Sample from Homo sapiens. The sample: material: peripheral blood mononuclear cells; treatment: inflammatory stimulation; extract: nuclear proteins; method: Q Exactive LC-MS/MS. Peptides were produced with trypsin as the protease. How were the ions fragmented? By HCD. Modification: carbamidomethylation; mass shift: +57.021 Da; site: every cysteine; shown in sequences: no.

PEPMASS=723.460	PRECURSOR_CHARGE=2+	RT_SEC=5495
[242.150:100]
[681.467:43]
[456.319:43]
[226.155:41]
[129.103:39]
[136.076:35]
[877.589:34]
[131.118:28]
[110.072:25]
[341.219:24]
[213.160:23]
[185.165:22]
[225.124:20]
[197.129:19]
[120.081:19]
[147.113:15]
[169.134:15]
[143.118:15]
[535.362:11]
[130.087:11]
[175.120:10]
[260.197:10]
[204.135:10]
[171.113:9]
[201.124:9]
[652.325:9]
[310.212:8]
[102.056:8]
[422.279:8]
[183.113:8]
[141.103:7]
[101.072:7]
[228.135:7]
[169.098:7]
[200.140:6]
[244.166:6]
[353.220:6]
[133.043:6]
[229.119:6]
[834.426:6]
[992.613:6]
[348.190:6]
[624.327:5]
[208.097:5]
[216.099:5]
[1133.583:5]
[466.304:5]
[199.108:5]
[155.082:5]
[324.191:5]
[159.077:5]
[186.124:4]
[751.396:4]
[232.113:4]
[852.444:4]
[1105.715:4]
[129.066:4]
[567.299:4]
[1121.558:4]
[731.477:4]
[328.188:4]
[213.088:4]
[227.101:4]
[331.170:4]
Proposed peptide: LQVLDPVPKPVIK, probability 0.99
Mods: none | Formula: C69H120N16O17 | Calculated mass: 1444.9017 Da | Explained intensity: 46% | Bond coverage: 8 of 12 | Organism: Homo sapiens | Order not fixed by the main ion series: L1-Q2, P6-V7, P8-K9, P10-V11
Annotation: Q immonium = 101.072 | y1-H2O = 129.103 | y1-NH3 = 130.087 | y1 = 147.113 | b2-NH3 = 225.124 | b2 = 242.150 | y2 = 260.197 | PVI internal = 310.212 | b3-NH3 = 324.191 | VLD internal = 328.188 | b3 = 341.219 | PVPK internal = 422.279 | y4 = 456.319 | PKPVI internal = 535.362 | y6 = 681.467 | y8 = 877.589 | y9 = 992.613